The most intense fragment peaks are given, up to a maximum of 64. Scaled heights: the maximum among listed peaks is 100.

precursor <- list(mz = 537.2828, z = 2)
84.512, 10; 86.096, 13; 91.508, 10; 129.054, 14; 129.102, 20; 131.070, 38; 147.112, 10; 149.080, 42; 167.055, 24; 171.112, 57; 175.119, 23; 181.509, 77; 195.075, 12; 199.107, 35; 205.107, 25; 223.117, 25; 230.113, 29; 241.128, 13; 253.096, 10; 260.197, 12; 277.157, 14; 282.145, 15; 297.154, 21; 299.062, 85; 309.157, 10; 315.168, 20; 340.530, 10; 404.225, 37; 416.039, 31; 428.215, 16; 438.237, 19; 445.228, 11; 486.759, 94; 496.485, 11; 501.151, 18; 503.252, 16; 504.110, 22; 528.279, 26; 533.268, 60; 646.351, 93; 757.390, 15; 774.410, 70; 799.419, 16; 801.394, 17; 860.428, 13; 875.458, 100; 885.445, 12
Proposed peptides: {"TPTQLEGATR": 0.99}
Modifications: none | Chemical formula: C44H76N14O17 | Calculated monoisotopic mass: 1072.5513 Da | Intensity explained: 53% | Backbone bonds with an ion: 7 of 9 | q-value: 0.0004 | Neutral mass: 1072.551 Da
Fragment assignments: 86.096 [imm. L/I] | 171.112 [a2] | 175.119 [y1] | 199.107 [b2] | 230.113 [int TQ] | 282.145 [b3-H2O] | 315.168 [y6-NH3++] | 404.225 [y4] | 428.215 [b4] | 438.237 [y8++] | 486.759 [y9++] | 528.279 [p-H2O++] | 533.268 [y5] | 646.351 [y6] | 757.390 [y7-NH3] | 774.410 [y7] | 875.458 [y8]

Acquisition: The material is from Homo sapiens. Sample conditions: strain: HEK293T; material: cells; genotype: overexpression of FLAG-tagged LARS; extract: anti-FLAG affinity purification, in-gel digest of LARS band. The digestion used trypsin. Tandem mass spectra were obtained on Orbitrap Eclipse.